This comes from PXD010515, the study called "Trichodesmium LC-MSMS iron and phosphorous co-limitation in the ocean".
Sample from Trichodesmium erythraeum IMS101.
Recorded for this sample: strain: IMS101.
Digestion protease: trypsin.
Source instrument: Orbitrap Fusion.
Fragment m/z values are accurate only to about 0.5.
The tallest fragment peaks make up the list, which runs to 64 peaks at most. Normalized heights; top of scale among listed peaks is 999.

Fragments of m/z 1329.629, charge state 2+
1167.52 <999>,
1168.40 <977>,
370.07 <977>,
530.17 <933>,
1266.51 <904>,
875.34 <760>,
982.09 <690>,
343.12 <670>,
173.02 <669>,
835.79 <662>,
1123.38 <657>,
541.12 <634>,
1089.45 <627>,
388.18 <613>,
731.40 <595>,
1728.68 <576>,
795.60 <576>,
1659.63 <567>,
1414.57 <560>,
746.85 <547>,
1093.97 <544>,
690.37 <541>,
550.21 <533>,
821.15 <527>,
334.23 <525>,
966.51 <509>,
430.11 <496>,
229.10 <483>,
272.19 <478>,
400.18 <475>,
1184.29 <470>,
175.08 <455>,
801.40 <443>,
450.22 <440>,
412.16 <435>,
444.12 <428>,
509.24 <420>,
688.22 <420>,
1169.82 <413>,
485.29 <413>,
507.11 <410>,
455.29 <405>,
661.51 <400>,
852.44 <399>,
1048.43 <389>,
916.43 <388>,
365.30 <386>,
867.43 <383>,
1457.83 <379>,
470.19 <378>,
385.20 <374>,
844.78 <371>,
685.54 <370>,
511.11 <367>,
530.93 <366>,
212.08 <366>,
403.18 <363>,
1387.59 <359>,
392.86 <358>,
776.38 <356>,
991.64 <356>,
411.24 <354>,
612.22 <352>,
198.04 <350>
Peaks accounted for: y1 +R = 175.08 | y4 +PEE = 530.17 | y9 = 1167.52 | y10 +V = 1266.51 | y11^2+ +L = 690.37 | y14 +AYD = 1728.68 | b2 +AT = 173.02 | b4 +QS = 388.18 | b4-18 = 370.07
Candidate peptides:
1. ATQSLAPNFAYDLVC[Carbamidomethyl]FQTTPEER, 90%
Molecular formula: C117H176N30O39S; Explained intensity: 20%; Bonds covered: 8 of 22; Protein's organism: Trichodesmium erythraeum; Order not shown by the fragments: A1-T2, Q3-S4, L5-F9, A10-D12, C15-T19, P20-E22